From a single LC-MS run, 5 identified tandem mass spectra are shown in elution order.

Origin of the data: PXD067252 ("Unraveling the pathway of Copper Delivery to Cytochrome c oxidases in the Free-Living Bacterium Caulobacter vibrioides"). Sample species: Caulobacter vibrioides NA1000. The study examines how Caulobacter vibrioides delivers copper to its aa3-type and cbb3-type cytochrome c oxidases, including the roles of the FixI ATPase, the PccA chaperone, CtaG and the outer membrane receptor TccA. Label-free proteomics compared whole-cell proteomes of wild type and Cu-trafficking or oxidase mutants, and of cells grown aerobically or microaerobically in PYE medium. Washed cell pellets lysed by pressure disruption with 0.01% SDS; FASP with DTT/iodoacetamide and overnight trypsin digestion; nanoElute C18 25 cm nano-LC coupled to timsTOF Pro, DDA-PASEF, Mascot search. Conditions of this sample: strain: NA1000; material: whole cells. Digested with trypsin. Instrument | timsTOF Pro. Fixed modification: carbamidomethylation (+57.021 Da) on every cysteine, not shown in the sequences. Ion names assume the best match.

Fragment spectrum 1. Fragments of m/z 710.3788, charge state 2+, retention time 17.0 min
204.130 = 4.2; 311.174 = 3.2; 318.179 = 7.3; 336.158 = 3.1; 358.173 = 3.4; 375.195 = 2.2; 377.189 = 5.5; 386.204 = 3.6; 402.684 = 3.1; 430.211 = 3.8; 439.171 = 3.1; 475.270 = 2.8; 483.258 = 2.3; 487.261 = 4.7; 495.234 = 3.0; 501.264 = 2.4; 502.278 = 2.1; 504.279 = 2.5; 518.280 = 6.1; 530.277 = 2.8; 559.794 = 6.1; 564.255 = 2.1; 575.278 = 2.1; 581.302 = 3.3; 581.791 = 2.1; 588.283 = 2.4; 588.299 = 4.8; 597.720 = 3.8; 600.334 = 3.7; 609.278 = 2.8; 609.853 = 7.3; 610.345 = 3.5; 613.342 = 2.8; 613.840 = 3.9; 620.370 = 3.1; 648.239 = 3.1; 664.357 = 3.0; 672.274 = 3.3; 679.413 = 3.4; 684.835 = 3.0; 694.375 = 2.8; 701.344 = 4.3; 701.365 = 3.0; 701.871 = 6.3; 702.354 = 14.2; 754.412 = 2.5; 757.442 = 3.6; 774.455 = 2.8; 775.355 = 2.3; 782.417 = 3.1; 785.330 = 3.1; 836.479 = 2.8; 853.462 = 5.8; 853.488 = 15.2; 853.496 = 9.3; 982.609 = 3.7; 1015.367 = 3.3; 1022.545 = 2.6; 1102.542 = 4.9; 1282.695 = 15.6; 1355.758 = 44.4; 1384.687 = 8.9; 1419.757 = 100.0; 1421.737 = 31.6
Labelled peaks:
mz,ion
1419.757,p
1282.695,y12
853.488,y8
701.871,p-NH3^2+
487.261,y4
613.840,y11^2+ isotope
439.171,b4
701.365,p-H2O^2+
613.342,y11^2+
Top candidate: HGPM[Oxidation]KPVGLTNPR (0.90)

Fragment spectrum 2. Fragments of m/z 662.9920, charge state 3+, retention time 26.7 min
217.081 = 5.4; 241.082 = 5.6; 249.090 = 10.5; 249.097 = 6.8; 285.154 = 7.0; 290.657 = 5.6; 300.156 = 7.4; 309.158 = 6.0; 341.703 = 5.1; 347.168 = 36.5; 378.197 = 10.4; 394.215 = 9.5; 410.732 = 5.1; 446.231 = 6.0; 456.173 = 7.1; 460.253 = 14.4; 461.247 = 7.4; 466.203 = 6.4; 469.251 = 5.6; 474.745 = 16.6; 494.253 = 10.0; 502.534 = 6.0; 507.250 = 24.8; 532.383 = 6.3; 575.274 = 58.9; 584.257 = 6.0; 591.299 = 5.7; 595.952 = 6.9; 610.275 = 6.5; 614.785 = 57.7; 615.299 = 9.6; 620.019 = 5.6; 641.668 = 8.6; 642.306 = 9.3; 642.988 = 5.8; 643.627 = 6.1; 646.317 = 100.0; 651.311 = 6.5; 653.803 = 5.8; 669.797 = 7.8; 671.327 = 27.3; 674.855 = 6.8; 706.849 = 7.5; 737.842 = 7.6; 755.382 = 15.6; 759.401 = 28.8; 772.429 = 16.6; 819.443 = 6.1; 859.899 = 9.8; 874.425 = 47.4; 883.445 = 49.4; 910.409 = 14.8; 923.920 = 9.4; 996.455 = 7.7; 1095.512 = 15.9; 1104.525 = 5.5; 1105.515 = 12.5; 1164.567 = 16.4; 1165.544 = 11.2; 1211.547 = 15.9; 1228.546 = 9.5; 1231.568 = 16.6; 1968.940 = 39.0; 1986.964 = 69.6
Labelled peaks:
mz,ion
646.317,y6
1986.964,p
575.274,y5
614.785,b10^2+
883.445,b7
874.425,y8
347.168,y3
759.401,y7
671.327,b11^2+
1164.567,b10-CH4SO
1095.512,b9-H2O
1211.547,b10-NH3
755.382,b6
460.253,y4
249.090,int. TM[Oxidation]
378.197,b6^2+
1228.546,b10
394.215,b3
642.306,b5
737.842,y13-H2O^2+
706.849,b12^2+
300.156,int. DLA
819.443,b7-CH4SO
1104.525,y10
217.081,int. TD
Top candidate: KHQTM[Oxidation]IQETDLADIDGR (0.99)

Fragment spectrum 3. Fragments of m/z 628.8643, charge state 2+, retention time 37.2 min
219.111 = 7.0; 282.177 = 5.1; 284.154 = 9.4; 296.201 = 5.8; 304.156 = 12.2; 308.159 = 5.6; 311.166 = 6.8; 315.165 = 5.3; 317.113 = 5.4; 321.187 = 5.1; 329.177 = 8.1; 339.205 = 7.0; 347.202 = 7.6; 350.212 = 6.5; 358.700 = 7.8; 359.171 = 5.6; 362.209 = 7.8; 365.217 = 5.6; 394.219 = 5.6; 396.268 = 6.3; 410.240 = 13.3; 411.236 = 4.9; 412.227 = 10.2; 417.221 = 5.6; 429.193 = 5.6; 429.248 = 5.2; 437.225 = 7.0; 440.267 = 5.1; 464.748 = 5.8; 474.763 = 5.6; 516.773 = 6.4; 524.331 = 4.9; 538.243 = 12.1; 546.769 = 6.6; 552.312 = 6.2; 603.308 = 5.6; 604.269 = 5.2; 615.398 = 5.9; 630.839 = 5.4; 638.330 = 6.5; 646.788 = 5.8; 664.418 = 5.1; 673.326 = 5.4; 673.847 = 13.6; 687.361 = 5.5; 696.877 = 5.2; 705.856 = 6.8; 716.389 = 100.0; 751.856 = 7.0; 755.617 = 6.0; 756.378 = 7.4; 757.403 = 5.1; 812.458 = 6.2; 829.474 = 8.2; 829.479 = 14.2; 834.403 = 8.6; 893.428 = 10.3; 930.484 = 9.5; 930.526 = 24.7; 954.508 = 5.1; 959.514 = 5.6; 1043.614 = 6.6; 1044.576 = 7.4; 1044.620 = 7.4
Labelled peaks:
mz,ion
716.389,y6
930.526,y8
829.479,y7
410.240,b4-H2O
358.700,y6^2+
1044.620,y9 isotope
1043.614,y9
812.458,y7-NH3
Top candidate: VNITLPETTLR (0.90)

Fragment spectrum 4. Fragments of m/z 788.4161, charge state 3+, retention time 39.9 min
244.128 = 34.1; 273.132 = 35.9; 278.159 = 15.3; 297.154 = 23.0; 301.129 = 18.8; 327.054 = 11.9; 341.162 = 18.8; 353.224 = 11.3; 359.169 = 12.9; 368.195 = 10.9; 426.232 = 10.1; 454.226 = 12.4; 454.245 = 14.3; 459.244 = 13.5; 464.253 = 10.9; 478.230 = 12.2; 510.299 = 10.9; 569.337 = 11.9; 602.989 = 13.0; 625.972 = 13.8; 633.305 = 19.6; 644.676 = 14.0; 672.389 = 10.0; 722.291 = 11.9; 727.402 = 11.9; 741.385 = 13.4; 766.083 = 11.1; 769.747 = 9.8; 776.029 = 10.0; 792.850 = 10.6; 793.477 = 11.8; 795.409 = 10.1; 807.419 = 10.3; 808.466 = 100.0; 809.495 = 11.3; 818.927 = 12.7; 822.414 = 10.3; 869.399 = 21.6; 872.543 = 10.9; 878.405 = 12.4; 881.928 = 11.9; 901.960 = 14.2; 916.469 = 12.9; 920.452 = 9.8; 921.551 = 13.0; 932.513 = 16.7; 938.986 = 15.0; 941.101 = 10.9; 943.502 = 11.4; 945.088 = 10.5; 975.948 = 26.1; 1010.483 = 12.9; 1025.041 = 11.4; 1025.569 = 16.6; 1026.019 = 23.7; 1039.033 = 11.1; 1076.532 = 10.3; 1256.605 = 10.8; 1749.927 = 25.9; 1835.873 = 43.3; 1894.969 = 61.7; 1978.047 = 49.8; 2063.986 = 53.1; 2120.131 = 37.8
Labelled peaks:
mz,ion
808.466,y7
1978.047,y17
2120.131,y19
244.128,b3
1749.927,y15
297.154,b4-H2O
341.162,int. ATW-H2O
921.551,y8
359.169,int. ATW
818.927,y14^2+
727.402,b8
1025.041,y18^2+
368.195,b5-H2O
1256.605,b13
Top candidate: AATAADLINENATWLPPDPVRK (0.90)

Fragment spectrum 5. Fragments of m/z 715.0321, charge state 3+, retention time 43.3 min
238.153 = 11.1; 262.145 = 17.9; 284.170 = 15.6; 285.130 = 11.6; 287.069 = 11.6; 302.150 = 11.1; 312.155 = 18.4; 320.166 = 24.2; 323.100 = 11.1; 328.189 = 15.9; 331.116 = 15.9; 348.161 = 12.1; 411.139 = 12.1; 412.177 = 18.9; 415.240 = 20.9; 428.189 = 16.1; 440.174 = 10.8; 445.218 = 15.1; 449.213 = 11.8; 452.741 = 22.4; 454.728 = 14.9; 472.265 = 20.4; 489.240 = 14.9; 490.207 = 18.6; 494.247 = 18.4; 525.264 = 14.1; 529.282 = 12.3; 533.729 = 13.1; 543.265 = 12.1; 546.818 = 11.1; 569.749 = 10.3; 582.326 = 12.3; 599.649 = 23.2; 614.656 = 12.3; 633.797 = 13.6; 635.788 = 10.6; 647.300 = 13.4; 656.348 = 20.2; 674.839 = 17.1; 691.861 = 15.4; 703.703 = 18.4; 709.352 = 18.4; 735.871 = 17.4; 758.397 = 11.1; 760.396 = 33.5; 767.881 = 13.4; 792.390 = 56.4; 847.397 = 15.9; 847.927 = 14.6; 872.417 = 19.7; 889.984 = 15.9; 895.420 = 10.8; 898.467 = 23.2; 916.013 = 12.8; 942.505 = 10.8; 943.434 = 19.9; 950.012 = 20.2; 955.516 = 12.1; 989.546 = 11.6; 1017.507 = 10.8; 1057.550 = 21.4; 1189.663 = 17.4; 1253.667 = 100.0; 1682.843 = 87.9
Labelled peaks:
mz,ion
1253.667,y11
1682.843,y15
792.390,y14^2+
760.396,y14-CH4SO^2+
320.166,a3
898.467,y16^2+
1057.550,y9
656.348,b6-H2O
872.417,b8-H2O
312.155,int. PVD
709.352,p-NH3^3+
1189.663,y11-CH4SO
691.861,y12^2+
529.282,y9^2+
348.161,b3
758.397,y6
942.505,y8
Top candidate: M[Oxidation]SILVNSEPVDALSM[Oxidation]LVHR (0.90)